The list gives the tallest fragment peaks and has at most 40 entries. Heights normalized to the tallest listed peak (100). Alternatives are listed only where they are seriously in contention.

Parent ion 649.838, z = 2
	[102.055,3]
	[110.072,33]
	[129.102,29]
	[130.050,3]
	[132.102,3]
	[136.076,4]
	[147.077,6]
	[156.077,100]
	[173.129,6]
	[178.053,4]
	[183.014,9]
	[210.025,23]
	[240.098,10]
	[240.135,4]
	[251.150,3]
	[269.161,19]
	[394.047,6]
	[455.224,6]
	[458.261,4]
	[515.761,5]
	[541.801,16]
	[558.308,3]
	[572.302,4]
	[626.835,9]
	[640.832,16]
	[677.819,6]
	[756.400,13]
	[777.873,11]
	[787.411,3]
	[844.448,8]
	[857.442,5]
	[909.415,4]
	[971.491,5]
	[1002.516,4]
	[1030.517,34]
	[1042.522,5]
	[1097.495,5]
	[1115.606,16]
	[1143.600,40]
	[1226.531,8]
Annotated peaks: 156.077 -> y1 | 269.161 -> y2 | 455.224 -> y4 | 541.801 -> y9++ | 844.448 -> b7 | 1030.517 -> b9 | 515.761 -> b9++ | 1143.600 -> b10 | 572.302 -> b10++ | 251.150 -> y2-H2O | 1002.516 -> a9 | 1115.606 -> a10 | 640.832 -> precursor-H2O++ | 102.055 -> immonium E | 110.072 -> immonium H
Plausible peptides:
- SEKRTLEGELH - 0.90
Calculated mass: 1297.6626 Da
Cleavages seen: 4 of 10
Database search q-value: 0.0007
Protein's organism: Homo sapiens
Order not shown by the fragments: S1-E2, K3-E7, G8-E9

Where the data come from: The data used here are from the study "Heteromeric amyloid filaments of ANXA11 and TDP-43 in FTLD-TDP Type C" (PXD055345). The sample is from Homo sapiens. Conditions of this sample: material: prefrontal cortex, sarkosyl-insoluble filament extract; clinical group: FTLD-TDP type C; extract: sarkosyl-insoluble, chymotrypsin digest; fraction: 1. The protein sample was treated with chymotrypsin for digestion. Setup: Q Exactive Plus, HCD.